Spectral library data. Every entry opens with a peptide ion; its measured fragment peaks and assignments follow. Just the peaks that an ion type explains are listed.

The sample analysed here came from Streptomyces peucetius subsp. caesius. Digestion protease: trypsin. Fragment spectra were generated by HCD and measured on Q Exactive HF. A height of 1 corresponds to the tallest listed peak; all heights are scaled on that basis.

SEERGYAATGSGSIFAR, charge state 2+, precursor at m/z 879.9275
(1584.725,0.18) b16
(1513.681,0.07) b15
(1366.632,0.12) b14
(1338.630,0.11) a14
(1257.627,0.42) y13
(1253.536,0.10) b13
(1235.532,0.08) b13-H2O
(1200.609,0.08) y12
(1037.540,0.26) y11
(966.502,0.28) y10
(895.463,0.20) y9
(870.921,0.42) prec-H2O²⁺
(794.419,0.08) y8
(771.888,1.00) y15²⁺
(707.368,0.32) y14²⁺
(698.853,0.09) y14-NH3²⁺
(618.269,0.05) b13-H2O²⁺
(559.249,0.04) b5
(542.224,0.05) b5-NH3
(502.227,0.23) b4
(393.229,0.08) y3
(376.200,0.18) y3-NH3
(246.156,0.06) y2
(229.129,0.09) y2-NH3
(217.082,0.14) b2
(189.088,0.09) a2
(175.119,0.54) y1
(158.093,0.14) y1-NH3
(157.109,0.05) y1-H2O
(136.076,0.11) Y immonium
Conf.: 99%

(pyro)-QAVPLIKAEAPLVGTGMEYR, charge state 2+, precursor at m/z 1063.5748
(1634.869,0.26) y15
(1521.775,0.82) y14
(1393.681,1.00) y13
(1322.641,0.51) y12
(1193.600,0.46) y11
(1122.560,0.94) y10
(933.541,0.12) b9
(912.425,0.12) y8
(813.351,0.38) y7
(804.498,0.15) b8
(786.492,0.06) b8-H2O
(761.391,0.16) y14²⁺
(756.341,0.06) y6
(655.282,0.07) y5
(652.400,0.10) PLIKAE internal
(605.366,0.12) b6
(523.359,0.09) PLIKA internal
(492.283,0.64) b5
(464.288,0.49) a5
(452.324,0.13) PLIK internal
(400.222,0.11) KAEA internal
(379.198,0.91) b4
(351.204,0.13) a4
(338.183,0.32) y2
(324.228,0.32) PLI internal
(282.146,0.06) b3
(242.186,0.16) IK internal
(211.144,0.51) PL internal
(201.087,0.05) AE internal
(183.149,0.68) PL-CO internal
(175.120,0.21) y1
Conf.: 99%

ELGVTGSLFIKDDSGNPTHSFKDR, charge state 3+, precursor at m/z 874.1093
(1603.747,0.22) y14
(1475.652,0.28) y13
(1245.599,0.31) y11
(1189.596,0.33) y22²⁺
(1180.586,0.06) y22-H2O²⁺
(1158.558,0.11) y10
(1111.553,0.62) y20²⁺
(1102.546,0.16) y20-H2O²⁺
(1061.024,0.38) y19²⁺
(1052.510,0.10) y19-NH3²⁺
(1032.509,0.13) y18²⁺
(987.501,0.48) y8
(932.455,0.27) y16²⁺
(890.446,0.09) y7
(868.099,0.09) prec-H2O³⁺
(859.417,0.15) y15²⁺ M+1
(858.915,0.13) y15²⁺
(850.411,0.05) y15-NH3²⁺
(802.377,0.20) y14²⁺
(793.392,0.13) y22³⁺
(789.401,0.26) y6
(738.834,0.05) y13²⁺ M+1
(738.330,0.05) y13²⁺
(652.341,0.44) y5
(626.314,0.06) b7-H2O
(623.300,0.11) y11²⁺
(565.312,0.17) y4
(500.274,0.05) b5
(494.255,0.26) y8²⁺
(482.260,0.21) b5-H2O
(418.241,0.09) y3
(405.213,0.09) GSLF internal
(399.223,0.08) b4
(395.207,0.07) y6²⁺
(381.212,0.15) b4-H2O
(371.232,0.23) a4
(348.195,0.07) SLF internal
(300.155,0.56) b3
(290.146,0.09) y2
(282.147,0.16) b3-H2O
(270.181,0.05) LGV internal
(261.161,0.05) LF internal
(258.145,0.17) GVT internal
(243.134,0.29) b2
(242.188,0.06) IK internal
(240.134,0.18) GVT-H2O internal
(233.165,0.07) LF-CO internal
(225.123,0.70) b2-H2O
(215.139,1.00) a2
(201.124,0.10) VT internal
(199.109,0.06) PT internal
Conf.: 99%

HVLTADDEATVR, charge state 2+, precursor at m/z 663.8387
(1189.601,0.14) y11
(1090.538,0.76) y10
(977.458,0.22) y9
(876.403,0.09) y8
(805.365,0.12) y7
(690.338,0.15) y6
(575.318,0.18) y5
(446.271,0.07) y4
(350.219,0.04) b3
(332.209,0.27) b3-H2O
(237.135,0.64) b2
(209.140,1.00) a2
(187.071,0.04) AD internal
(175.119,0.40) y1
(158.092,0.05) y1-NH3
(110.072,0.79) H immonium
Conf.: 99%

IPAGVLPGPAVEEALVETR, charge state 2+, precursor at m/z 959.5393
(1707.937,0.03) y17
(1480.804,0.12) y14
(1367.718,1.00) y13
(1270.653,0.09) y12
(1213.641,0.07) y11
(1045.537,0.03) y9
(946.474,0.05) y8
(817.441,0.02) y7
(740.903,0.06) y14²⁺
(688.400,0.03) y6
(684.357,0.06) y13²⁺
(551.357,0.10) b6
(523.359,0.12) a6
(438.272,0.44) b5
(410.277,0.21) a5
(405.206,0.02) y3
(339.202,0.07) b4
(325.188,0.31) PAGV internal
(323.171,0.03) PGPA internal
(311.207,0.03) a4
(282.180,0.03) b3
(276.166,0.05) y2
(270.181,0.03) GVL internal
(228.134,0.03) AGV internal
(226.119,0.11) PAG internal
(211.144,0.06) b2
(185.130,0.02) AL internal
(183.149,0.05) a2
(175.119,0.04) y1
(169.097,0.06) PA internal
(157.133,0.02) AL-CO internal
(155.082,0.02) PG internal
(141.103,0.02) PA-CO internal
Conf.: 99%

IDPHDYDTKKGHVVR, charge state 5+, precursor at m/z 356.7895
(695.430,0.46) y6
(659.355,0.13) y11²⁺
(628.236,0.38) PHDYD internal
(567.338,0.93) y5
(531.183,0.42) HDYD internal
(510.315,0.17) y4
(485.592,0.15) y12³⁺
(412.268,0.17) y7²⁺
(373.257,0.71) y3
(348.221,0.57) y6²⁺
(339.704,0.17) y6-NH3²⁺
(308.863,1.00) y8³⁺
(294.155,0.12) GHV internal
(284.171,0.27) y5²⁺
(274.187,0.69) y2
(255.660,0.27) y4²⁺
(229.118,0.13) b2
(201.123,0.13) a2
(175.119,0.91) y1
(158.093,0.17) y1-NH3
(136.076,0.33) Y immonium
Conf.: 99%